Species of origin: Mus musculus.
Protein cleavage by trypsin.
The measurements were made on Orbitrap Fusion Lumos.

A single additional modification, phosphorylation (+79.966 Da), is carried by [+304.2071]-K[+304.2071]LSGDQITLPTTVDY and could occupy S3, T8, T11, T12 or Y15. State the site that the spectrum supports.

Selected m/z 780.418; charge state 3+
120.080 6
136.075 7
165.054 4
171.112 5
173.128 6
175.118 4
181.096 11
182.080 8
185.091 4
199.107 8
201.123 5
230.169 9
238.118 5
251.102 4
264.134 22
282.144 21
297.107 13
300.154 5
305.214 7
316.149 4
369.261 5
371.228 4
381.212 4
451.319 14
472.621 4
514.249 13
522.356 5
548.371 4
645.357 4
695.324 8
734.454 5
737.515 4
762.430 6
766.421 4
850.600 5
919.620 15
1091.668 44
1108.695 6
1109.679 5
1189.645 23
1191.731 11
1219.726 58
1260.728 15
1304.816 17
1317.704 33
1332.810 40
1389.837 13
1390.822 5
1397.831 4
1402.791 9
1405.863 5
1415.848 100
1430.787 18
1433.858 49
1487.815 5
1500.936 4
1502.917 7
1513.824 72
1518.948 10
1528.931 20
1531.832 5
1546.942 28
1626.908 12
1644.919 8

The site turns out to be S3: [+304.2071]-K[+304.2071]LS[+79.9663]GDQITLPTTVDY. Supporting ion data: b5+ at 1189.645, b6+ at 1317.704 and b7+ at 1430.787. Fit: S3, not T8. The evidence from b5+ at 1189.645, b6+ at 1317.704 and b7+ at 1430.787 fits S3 and not T11. Evidence: b5+ at 1189.645, b6+ at 1317.704 and b7+ at 1430.787. Fits S3. Does not fit T12.

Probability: 99%
Annotated peaks:
* 1513.824 = b8-H2O+
* 1219.726 = b6-H3PO4+
* 1433.858 = b8-H3PO4+
* 1091.668 = b5-H3PO4+
* 1332.810 = b7-H3PO4+
* 1317.704 = b6+
* 1546.942 = b9-H3PO4+
* 1189.645 = b5+
* 282.144 = PTT-H2O internal
* 1430.787 = b7+
* 919.620 = b3-H3PO4+
* 514.249 = PTTVD internal
* 297.107 = y2+
* 1626.908 = b9-H2O+
* 181.096 = PT-H2O internal
* 1402.791 = a7+
* 695.324 = y6+
* 182.080 = y1+
* 199.107 = PT internal
* 1644.919 = b9+
* 136.075 = immonium Y
* 305.214 = cleaved tag
* 173.128 = TV-CO internal
* 171.112 = PT-CO internal
* 300.154 = PTT internal
* 850.600 = b2+
* 369.261 = b1++
* 1531.832 = b8+
* 201.123 = TV internal
* 766.421 = b8++
* 737.515 = b1+
* 316.149 = TVD internal